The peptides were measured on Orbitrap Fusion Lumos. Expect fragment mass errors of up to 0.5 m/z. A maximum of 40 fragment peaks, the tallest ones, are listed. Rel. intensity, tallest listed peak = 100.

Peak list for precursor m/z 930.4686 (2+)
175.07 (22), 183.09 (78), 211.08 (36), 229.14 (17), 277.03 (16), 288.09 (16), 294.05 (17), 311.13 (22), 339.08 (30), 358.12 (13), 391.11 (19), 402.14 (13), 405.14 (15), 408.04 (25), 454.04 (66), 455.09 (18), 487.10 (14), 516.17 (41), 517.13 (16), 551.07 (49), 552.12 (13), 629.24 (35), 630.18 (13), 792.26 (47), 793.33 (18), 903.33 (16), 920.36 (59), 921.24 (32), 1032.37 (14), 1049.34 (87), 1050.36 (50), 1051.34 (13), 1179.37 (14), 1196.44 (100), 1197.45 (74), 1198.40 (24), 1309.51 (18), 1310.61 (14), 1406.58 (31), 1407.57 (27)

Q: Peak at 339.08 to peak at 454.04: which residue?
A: Spacing 114.96 -> aspartate (D), residue mass 115.03.

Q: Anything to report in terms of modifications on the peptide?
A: Yes: ammonia loss on the N-terminus.

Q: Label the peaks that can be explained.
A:
y1	175.07
y2	288.09
a3	311.13
b3	339.08
y3	402.14
b4	454.04
b4 isotope	455.09
y4	516.17
y4 isotope	517.13
b5	551.07
b5 isotope	552.12
y5	629.24
y5 isotope	630.18
y6	792.26
y6 isotope	793.33
y7-NH3	903.33
y7	920.36
y8-NH3	1032.37
y8	1049.34
y8 isotope	1050.36
y9-NH3	1179.37
y9	1196.44
y9 isotope	1197.45
y10	1309.51
y10 isotope	1310.61
y11	1406.58
y11 isotope	1407.57

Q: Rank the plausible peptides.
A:
  [Ammonia-loss]-QNLDPLFEQYINNLR (prob. 0.99)